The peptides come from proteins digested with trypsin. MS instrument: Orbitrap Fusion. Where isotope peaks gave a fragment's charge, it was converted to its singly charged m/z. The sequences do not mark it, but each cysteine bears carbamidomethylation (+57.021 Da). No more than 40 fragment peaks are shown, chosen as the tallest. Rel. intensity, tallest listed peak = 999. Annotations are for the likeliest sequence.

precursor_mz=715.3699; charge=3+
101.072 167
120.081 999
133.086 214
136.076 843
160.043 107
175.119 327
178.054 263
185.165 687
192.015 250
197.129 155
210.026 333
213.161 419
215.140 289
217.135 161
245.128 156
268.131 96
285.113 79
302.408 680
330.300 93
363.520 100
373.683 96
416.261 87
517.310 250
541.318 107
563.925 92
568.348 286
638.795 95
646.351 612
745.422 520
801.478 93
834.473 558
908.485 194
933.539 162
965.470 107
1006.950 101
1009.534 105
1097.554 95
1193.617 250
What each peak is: y1 +R = 175.119; y3 +IQ = 416.261; y4 +T = 517.310; y5 +E = 646.351; y6 +V = 745.422; y7 +Y = 908.485; y8 +T = 1009.534; y10 +PS = 1193.617; b2 +VI = 213.161; a2 = 185.165; internal-TI-H2O = 197.129; internal-TI = 215.140; internal-FP-CO = 217.135; internal-FP = 245.128; imm. Q = 101.072; imm. F = 120.081; imm. Y = 136.076
Call: VIFSEIDFPSTYVETIQR - 99%
Mods: none
Matched intensity: 61%
Backbone bonds with an ion: 9 of 17
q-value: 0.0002
Residues the ladder does not order: V1-I2, F3-F8, P9-S10, I16-Q17